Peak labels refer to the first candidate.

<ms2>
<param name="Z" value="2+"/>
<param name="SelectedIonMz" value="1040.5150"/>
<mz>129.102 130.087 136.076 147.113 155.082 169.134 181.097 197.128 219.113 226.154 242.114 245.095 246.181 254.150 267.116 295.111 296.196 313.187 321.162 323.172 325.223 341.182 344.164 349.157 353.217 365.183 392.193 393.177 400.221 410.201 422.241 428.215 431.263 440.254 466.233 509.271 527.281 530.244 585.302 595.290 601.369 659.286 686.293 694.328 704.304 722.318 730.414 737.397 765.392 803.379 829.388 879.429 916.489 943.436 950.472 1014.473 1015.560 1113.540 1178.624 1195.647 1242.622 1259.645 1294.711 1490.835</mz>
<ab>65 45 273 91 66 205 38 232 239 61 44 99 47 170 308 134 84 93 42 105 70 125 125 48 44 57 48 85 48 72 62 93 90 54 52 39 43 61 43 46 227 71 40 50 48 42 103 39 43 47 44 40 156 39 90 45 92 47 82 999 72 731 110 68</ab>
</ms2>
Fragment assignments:
y1: 147.113
y2: 246.181
y4: 431.263
y6: 601.369
y7: 730.414
y8: 916.489
y9: 1015.560
y11: 1259.645
b2: 295.111
b7: 722.318
y1-H2O: 129.102
y1-NH3: 130.087
y11-CH4SO: 1195.647
y11-NH3: 1242.622
y12-CH4SO: 1294.711
y14-CH4SO: 1490.835
y18-NH3(2+): 950.472
b7-H2O: 704.304
b8-H2O: 803.379
a2: 267.116
a7: 694.328
SGP internal: 242.114
GPV internal: 254.150
PVV internal: 296.196
SGPV internal: 341.182
VPM(+15.99) internal: 344.164
GPVV internal: 353.217
PM(+15.99)VW internal: 530.244
PM(+15.99)VWE internal: 659.286
immonium Y: 136.076
Best hit: YMSSGPVVPM(+15.99)VWEGLNAVK
ID confidence: confident
Elemental formula: C94H146N22O27S2
Calculated mass: 2079.0169 Da
Precursor error: -0.7 ppm
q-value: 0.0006
Measured neutral mass: 2079.015 Da
Order not shown by the fragments: Y1-M2, S3-V7, P9-M10, G14-L15, N16-A17

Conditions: The study covers Spodoptera frugiperda and Trichoplusia ni. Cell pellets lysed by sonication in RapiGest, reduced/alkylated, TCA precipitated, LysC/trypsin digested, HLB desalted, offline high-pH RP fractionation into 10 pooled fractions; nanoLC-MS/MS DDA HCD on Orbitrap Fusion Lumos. Sample conditions: strain: Sf21; material: cells; extract: tryptic peptides, high pH reversed-phase prefractionated; method: MaxQuant Andromeda peak list, HCD FTMS. Proteins were cut into peptides with trypsin. Fragment m/z values are singly charged equivalents where a charge could be assigned, and as recorded otherwise.